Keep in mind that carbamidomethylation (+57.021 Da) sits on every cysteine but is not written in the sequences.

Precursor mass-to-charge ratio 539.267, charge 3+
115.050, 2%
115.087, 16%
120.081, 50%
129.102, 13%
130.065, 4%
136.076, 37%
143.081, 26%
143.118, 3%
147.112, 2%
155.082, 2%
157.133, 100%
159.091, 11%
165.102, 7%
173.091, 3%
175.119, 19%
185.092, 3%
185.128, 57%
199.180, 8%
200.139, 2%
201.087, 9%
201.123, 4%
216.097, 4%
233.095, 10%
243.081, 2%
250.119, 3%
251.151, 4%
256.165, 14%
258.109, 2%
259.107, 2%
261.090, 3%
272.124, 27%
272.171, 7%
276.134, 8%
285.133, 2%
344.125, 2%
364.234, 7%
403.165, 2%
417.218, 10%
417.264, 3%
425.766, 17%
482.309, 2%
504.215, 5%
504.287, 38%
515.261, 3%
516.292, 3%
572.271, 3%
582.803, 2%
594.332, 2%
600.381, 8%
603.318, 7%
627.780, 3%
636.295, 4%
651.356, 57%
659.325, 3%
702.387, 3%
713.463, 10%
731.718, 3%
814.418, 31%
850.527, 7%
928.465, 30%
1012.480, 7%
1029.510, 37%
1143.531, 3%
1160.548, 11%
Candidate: ALAAEMTNYFSK(+114.04)R - 99%
Mods: a diglycine remnant of ubiquitin on K12 | Molecular formula: C70H110N20O22S | Calculated monoisotopic mass: 1614.7824 Da | Protein match: Activating signal cointegrator 1 complex subunit 3 (Ascc3, E9PZJ8) | Location: 542-554 | Precursor neutral mass: 1614.779 Da | Residues whose order the peaks leave open: A1-L2, A4-E5, S11-K12
Peak identities:
115.050, 2% <?>
115.087, 16% <int AA-CO>
120.081, 50% <immonium F>
129.102, 13% <?>
130.065, 4% <?>
136.076, 37% <immonium Y>
143.081, 26% <int AA>
143.118, 3% <?>
147.112, 2% <?>
155.082, 2% <?>
157.133, 100% <a2>
159.091, 11% <?>
165.102, 7% <?>
173.091, 3% <int AE-CO>
175.119, 19% <y1>
185.092, 3% <?>
185.128, 57% <b2>
199.180, 8% <?>
200.139, 2% <?>
201.087, 9% <int AE>
201.123, 4% <?>
216.097, 4% <int TN>
233.095, 10% <int MT>
243.081, 2% <int EM-H2O>
250.119, 3% <?>
251.151, 4% <?>
256.165, 14% <b3>
258.109, 2% <?>
259.107, 2% <?>
261.090, 3% <int EM>
272.124, 27% <int AAE>
272.171, 7% <?>
276.134, 8% <?>
285.133, 2% <?>
344.125, 2% <?>
364.234, 7% <?>
403.165, 2% <int AAEM>
417.218, 10% <?>
417.264, 3% <?>
425.766, 17% <?>
482.309, 2% <?>
504.215, 5% <?>
504.287, 38% <y3>
515.261, 3% <y7^2>
516.292, 3% <?>
572.271, 3% <y8-NH3^2>
582.803, 2% <?>
594.332, 2% <?>
600.381, 8% <?>
603.318, 7% <?>
627.780, 3% <?>
636.295, 4% <y9-H2O^2>
651.356, 57% <y4>
659.325, 3% <?>
702.387, 3% <?>
713.463, 10% <?>
731.718, 3% <?>
814.418, 31% <y5>
850.527, 7% <?>
928.465, 30% <y6>
1012.480, 7% <y7-NH3>
1029.510, 37% <y7>
1143.531, 3% <y8-NH3>
1160.548, 11% <y8>

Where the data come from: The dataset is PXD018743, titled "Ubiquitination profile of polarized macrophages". The sample was prepared from Mus musculus. Recorded for this sample: material: macrophages; treatment: lipopolysaccharide; extract: K-ε-GG ubiquitin remnant peptide enrichment. Peptides were generated by digestion with trypsin. The measurements used Q Exactive as the mass spectrometer and HCD for fragmentation.